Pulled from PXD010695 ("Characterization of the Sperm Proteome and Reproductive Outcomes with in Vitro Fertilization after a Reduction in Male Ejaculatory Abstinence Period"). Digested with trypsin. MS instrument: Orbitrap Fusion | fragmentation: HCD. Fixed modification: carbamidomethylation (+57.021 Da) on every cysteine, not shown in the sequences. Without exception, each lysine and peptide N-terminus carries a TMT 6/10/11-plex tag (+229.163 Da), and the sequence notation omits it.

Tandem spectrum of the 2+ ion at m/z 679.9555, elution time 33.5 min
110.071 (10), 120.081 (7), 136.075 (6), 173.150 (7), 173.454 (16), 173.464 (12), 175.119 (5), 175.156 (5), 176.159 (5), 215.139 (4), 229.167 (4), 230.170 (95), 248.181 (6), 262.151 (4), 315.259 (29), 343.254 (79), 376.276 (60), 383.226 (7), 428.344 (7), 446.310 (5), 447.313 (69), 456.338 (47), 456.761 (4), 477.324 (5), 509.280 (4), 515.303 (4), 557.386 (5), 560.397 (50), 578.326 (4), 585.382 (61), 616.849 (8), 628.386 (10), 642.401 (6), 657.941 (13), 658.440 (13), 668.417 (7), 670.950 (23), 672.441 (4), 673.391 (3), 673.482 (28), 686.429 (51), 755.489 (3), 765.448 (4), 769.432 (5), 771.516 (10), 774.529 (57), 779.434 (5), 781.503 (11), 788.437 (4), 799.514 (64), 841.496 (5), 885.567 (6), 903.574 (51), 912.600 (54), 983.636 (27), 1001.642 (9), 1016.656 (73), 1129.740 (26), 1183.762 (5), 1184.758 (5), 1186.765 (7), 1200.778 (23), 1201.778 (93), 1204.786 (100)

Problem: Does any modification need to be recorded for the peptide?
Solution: No, nothing to report.

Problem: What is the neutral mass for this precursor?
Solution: Result 1357.896 Da; calc: (m/z − 1.00728) × 2.

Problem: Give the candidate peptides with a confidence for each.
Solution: LLETLIAK [high, 99%]

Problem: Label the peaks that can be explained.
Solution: 230.17 -> intact tag, 343.25 -> b1+, 1016.66 -> y7+, 447.31 -> y2+, 799.51 -> b5+, 585.38 -> b3+, 376.28 -> y1+, 774.53 -> y5+, 912.60 -> b6+, 903.57 -> y6+, 686.43 -> b4+, 560.40 -> y3+, 456.34 -> b2+, 315.26 -> a1+, 673.48 -> y4+, 983.64 -> b7+, 670.95 -> parent-H2O++, 781.50 -> b5-H2O+, 771.52 -> a5+, 428.34 -> a2+, 668.42 -> b4-H2O+, 885.57 -> y6-H2O+, 557.39 -> a3+, 215.14 -> internal-TL